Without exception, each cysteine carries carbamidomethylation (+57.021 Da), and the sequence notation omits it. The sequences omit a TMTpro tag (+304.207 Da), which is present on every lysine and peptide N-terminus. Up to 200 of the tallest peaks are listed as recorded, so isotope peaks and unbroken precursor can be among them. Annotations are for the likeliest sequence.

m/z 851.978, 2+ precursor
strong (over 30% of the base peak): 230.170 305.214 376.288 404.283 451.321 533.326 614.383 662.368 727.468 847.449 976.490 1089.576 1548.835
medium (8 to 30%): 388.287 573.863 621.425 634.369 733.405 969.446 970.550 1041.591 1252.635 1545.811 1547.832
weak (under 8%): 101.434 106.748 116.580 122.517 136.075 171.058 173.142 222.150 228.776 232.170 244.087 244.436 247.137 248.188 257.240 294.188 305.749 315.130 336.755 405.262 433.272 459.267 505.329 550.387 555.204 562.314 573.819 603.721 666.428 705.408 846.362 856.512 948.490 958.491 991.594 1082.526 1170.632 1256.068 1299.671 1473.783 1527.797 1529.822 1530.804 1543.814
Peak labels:
  451.32 y1 +K
  614.38 y2 +Y
  727.47 y3 +L
  856.51 y4 +E
  970.55 y5 +N
  1041.59 y6 +A
  1170.63 y7 +E
  1299.67 y8 +E
  404.28 b1 +V
  533.33 b2 +E
  662.37 b3 +E
  733.41 b4 +A
  847.45 b5 +N
  976.49 b6 +E
  1089.58 b7 +L
  1252.64 b8 +Y
  376.29 a1
  505.33 a2
  634.37 a3
  705.41 a4
  948.49 a6
  315.13 int(EAN)
  136.08 Y immonium
  305.21 whole tag
Proposed peptide: VEEANELYK 0.99
Mods: only the fixed ones | Molecular formula: C64[13C]14H125N13[15N]4O24 | Theoretical neutral mass: 1701.9434 Da | Backbone bonds with an ion: 8 of 8 | Observed mass: 1701.941 Da

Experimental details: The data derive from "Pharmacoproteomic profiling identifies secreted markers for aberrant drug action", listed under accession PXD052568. This sample is of Homo sapiens origin. Digested with trypsin.